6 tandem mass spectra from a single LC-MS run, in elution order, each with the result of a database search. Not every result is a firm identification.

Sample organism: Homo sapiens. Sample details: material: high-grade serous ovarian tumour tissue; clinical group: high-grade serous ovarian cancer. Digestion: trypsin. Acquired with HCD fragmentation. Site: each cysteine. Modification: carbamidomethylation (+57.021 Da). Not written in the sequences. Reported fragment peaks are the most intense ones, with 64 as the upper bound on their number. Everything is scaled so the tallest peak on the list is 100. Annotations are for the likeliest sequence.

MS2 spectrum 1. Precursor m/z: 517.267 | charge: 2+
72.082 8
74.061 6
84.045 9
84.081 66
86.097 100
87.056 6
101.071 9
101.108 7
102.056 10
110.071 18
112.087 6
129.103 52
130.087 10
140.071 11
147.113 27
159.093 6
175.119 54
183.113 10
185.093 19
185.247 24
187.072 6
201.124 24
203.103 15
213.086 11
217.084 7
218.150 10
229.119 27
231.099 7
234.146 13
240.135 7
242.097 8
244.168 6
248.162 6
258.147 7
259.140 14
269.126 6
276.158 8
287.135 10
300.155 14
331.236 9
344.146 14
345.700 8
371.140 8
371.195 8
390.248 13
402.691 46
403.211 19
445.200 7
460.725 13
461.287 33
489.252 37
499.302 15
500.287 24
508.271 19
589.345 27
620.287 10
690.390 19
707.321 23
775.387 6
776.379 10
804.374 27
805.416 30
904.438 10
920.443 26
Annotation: y(1)+ +K 147.113; y(3)+ +SR 390.248; y(4)+ +A 461.287; y(5)+ +Q 589.345; y(6)+ +T 690.390; y(6)++ 345.700; y(7)+ +D 805.416; y(7)++ 403.211; y(8)+ +D 920.443; y(8)++ 460.725; b(2)+ +LD 229.119; b(3)+ +D 344.146; y(1)-H2O+ 129.103; y(1)-NH3+ 130.087; a(2)+ 201.124; internal-QAS-H2O 269.126; internal-QAS 287.135; imm(T) 74.061; imm(Q-NH3) 84.045; imm(K-NH3) 84.081; imm(L/I) 86.097; imm(Q) 101.071; imm(K) 101.108; imm(R-NH3) 112.087
Interpretation: LDDTQASRK (confident)
Formula: C41H72N14O17
Bonds covered: 7 of 8
Protein match: THO complex subunit 1 (THOC1, Q96FV9)
Observed mass: 1032.519 Da
Order taken from the database: S7-R8

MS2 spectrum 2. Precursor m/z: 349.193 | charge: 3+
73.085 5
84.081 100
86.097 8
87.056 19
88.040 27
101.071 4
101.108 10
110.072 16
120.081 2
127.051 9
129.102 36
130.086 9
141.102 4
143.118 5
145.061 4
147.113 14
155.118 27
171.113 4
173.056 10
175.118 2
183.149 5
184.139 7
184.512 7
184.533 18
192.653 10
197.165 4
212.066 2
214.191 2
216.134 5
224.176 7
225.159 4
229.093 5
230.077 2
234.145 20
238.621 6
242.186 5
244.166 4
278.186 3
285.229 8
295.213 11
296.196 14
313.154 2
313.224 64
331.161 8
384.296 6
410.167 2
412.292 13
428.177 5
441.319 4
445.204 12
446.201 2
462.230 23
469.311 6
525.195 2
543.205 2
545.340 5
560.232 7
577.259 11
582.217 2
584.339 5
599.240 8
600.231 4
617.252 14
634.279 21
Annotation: y(1)+ +K 147.113; y(2)+ +S 234.145; y(4)+ +NN 462.230; y(5)+ +D 577.259; y(6)+ +G 634.279; b(2)+ +KL 242.186; b(3)+ +A 313.224; b(4)+ +V 412.292; b(5)+ +G 469.311; b(6)+ +D 584.339; y(1)-H2O+ 129.102; y(1)-NH3+ 130.086; y(2)-H2O+ 216.134; y(3)-NH3+ 331.161; y(4)-NH3+ 445.204; y(5)-NH3+ 560.232; y(6)-NH3+ 617.252; b(2)-H2O+ 224.176; b(2)-NH3+ 225.159; b(3)-H2O+ 295.213; b(3)-NH3+ 296.196; a(1)+ 101.108; a(2)+ 214.191; a(3)+ 285.229; a(4)+ 384.296; a(5)+ 441.319; internal-AV-CO 143.118; internal-GD-CO 145.061; internal-AV 171.113; internal-GD 173.056; internal-NN 229.093; internal-DN 230.077; imm(K-NH3) 84.081; imm(L/I) 86.097; imm(N) 87.056; imm(D) 88.040
Interpretation: KLAVGDNNSK (confident)
Formula: C43H76N14O16
Bonds covered: 7 of 9
Protein match: Ras GTPase-activating-like protein IQGAP1 (IQGAP1, P46940)
Observed mass: 1044.557 Da
Order taken from the database: K1-L2

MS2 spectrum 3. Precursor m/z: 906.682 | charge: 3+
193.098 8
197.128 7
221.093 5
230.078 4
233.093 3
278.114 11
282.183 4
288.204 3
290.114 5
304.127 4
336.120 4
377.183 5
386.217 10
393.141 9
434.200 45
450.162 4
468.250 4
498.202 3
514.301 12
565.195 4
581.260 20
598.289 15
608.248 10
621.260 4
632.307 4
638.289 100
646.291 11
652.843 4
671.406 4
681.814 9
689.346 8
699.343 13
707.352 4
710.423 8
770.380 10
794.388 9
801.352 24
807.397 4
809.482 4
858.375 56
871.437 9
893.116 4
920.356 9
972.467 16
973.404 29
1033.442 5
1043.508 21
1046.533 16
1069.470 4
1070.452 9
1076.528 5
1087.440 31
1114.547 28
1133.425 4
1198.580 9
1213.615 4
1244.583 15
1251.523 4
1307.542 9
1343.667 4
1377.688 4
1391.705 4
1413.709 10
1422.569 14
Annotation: y(3)+ +SDR 377.183; y(4)+ +G 434.200; y(5)+ +F 581.260; y(6)+ +G 638.289; y(7)+ +Y 801.352; y(8)+ +G 858.375; y(9)+ +D 973.404; y(10)+ +N 1087.440; y(12)+ +GY 1307.542; y(13)+ +N(deam) 1422.569; b(12)+ 1133.425; y(6)-NH3+ 621.260; b(7)-H2O+ 608.248; internal-YG-CO 193.098; internal-YG 221.093; internal-ND 230.078; internal-YN 278.114; internal-GYD 336.120; internal-YND 393.141; internal-N(deam)GYN 450.162
Interpretation: GAYGGGYGGYDDYN(deam)GYNDGYGFGSDR (fairly confident)
Formula: C119H148N30O45
Bonds covered: 11 of 25
Protein match: Heterogeneous nuclear ribonucleoprotein H (HNRNPH1, P31943)
Observed mass: 2717.024 Da
Order taken from the database: G1-D12, G15-Y16, S24-R26

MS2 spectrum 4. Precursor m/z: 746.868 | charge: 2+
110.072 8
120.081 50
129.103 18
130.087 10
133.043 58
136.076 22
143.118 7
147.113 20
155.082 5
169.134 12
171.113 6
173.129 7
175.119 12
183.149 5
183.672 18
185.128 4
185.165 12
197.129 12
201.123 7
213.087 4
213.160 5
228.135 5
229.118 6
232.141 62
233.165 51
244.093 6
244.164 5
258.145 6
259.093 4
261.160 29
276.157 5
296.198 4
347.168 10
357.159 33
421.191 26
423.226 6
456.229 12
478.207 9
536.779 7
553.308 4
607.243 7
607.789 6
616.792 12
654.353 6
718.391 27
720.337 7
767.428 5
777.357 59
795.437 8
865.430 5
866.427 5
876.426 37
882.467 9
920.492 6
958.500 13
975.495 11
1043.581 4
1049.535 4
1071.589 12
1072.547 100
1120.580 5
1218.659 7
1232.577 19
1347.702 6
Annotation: y(1)+ +R 175.119; y(2)+ +G 232.141; y(3)+ +N(deam) 347.168; y(4)+ +M 478.207; y(6)+ +LE 720.337; y(7)+ +G 777.357; y(8)+ +V 876.426; y(9)+ +V 975.495; y(10)+ +P 1072.547; y(10)++ 536.779; y(11)+ +C 1232.577; y(11)++ 616.792; b(2)+ +FI 261.160; b(3)+ +C 421.191; y(11)-H2O++ 607.789; a(2)+ 233.165; internal-GL-CO 143.118; internal-PV-CO 169.134; internal-GL 171.113; internal-PV 197.129; internal-PVV 296.198; internal-CPV 357.159; internal-CPVV 456.229; imm(F) 120.081; imm(C(cam)) 133.043
Interpretation: FICPVVGLEMN(deam)GR (confident)
Formula: C65H105N17O19S2
Bonds covered: 10 of 12
Protein match: Replication termination factor 2 (RTF2, Q9BY42)
Observed mass: 1491.721 Da
Order taken from the database: F1-I2, L8-E9

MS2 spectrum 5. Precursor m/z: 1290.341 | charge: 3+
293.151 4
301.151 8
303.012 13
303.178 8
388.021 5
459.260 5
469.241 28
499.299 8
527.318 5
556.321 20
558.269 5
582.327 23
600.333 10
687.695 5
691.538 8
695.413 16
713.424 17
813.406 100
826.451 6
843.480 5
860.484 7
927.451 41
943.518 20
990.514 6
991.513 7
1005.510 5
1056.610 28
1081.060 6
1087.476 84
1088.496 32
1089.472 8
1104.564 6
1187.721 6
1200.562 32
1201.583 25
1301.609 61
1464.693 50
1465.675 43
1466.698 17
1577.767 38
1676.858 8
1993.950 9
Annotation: y(2)+ +QR 303.178; y(4)+ +PV 499.299; y(5)+ +G 556.321; y(7)+ +PC 813.406; y(8)+ +N 927.451; y(9)+ +C 1087.476; y(10)+ +I 1200.562; y(11)+ +T 1301.609; y(12)+ +Y 1464.693; y(13)+ +L 1577.767; y(17)+ 1993.950; b(3)+ +SVN 301.151; b(6)+ +SVL 600.333; b(7)+ +L 713.424; b(8)+ +F 860.484; b(11)+ +TIL 1187.721; b(5)-H2O+ 469.241; b(6)-H2O+ 582.327; b(7)-H2O+ 695.413; b(9)-H2O+ 943.518; b(10)-H2O+ 1056.610
Interpretation: SVNSVLLFTILNPIYSITTDVLYTICNPCGPVQR at M+1 (fairly confident)
Formula: C174H279N43O52S2
Bonds covered: 16 of 33
Protein match: Heterogeneous nuclear ribonucleoprotein L (HNRNPL, P14866)
Observed mass: 3868.001 Da (M+1 peak)
Order taken from the database: S1-N3, S4-L6, T9-L11, N12-I17, T18-V21, P28-C29, P31-V32, Q33-R34

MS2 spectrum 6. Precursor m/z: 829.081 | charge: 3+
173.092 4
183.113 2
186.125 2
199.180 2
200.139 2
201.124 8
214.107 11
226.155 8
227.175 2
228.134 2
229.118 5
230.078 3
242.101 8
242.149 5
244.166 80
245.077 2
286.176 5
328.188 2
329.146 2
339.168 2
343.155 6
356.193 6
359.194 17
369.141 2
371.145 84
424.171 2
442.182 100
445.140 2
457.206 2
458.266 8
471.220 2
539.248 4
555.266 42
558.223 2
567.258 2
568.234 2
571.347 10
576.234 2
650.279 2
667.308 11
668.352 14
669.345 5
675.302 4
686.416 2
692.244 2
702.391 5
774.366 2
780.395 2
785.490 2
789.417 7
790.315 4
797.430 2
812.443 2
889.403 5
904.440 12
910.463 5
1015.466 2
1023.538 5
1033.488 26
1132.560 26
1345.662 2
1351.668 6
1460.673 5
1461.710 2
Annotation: y(2)+ +PK 244.166; y(3)+ +D 359.194; y(4)+ +V 458.266; y(5)+ +L 571.347; y(5)++ 286.176; y(6)+ +M 702.391; y(7)+ +S 789.417; y(8)+ +D 904.440; y(9)+ +E 1033.488; y(10)+ +V 1132.560; y(12)+ +NV 1345.662; y(13)+ +D 1460.673; b(7)+ 797.430; y(2)-H2O+ 226.155; y(9)-H2O+ 1015.466; internal-VVE 328.188; internal-DNV 329.146
Interpretation: ELEALIQN(deam)LDNVVEDSMLVDPK (tentative); or ELEALIQ(deam)NLDNVVEDSMLVDPK (doubtful); or ELEALIQNLDNVVEDSMLVDPK at M+1 (doubtful)
Protein match: Vigilin (HDLBP, Q00341)
Observed mass: 2484.221 Da